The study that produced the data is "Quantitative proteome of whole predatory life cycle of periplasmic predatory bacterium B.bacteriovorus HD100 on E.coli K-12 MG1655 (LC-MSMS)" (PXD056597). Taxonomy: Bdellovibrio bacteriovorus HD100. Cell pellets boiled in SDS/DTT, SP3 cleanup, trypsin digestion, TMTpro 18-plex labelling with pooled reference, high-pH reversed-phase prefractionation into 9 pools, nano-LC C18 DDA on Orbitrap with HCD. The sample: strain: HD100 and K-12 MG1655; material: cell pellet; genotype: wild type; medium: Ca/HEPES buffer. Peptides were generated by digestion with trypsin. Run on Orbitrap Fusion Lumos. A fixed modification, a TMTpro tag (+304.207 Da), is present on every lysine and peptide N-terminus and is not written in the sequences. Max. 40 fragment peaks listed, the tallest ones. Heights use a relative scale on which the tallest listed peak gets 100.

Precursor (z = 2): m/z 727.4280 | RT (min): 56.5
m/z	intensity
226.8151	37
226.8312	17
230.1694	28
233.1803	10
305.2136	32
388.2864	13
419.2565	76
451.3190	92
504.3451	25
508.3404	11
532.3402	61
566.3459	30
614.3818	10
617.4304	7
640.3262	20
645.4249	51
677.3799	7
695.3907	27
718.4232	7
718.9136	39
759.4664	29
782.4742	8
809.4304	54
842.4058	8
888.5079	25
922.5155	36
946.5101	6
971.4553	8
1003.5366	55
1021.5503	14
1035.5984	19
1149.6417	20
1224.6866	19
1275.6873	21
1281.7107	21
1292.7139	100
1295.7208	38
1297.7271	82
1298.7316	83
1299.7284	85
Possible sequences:
- NLLNEDK (99%)
Molecular formula: C51[13C]14H110N12[15N]4O20 | Calculated mass: 1452.8433 Da | Mass error: -1.3 ppm | Bond coverage: 6 of 6 | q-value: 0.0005 | From protein: Outer membrane protein beta-barrel domain-containing protein (Bd0100, Q6MRI0) | Protein's organism: Bdellovibrio bacteriovorus | Measured neutral mass: 1452.841 Da | Order not fixed by the main ion series: none
Assignments:
305.2136 tag ion
419.2565 b1
451.3190 y1
504.3451 a2
532.3402 b2
566.3459 y2
617.4304 a3
645.4249 b3
677.3799 y3-H2O
695.3907 y3
718.4232 prec-H2O++
718.9136 prec-NH3++
759.4664 b4
809.4304 y4
888.5079 b5
922.5155 y5
1003.5366 b6
1035.5984 y6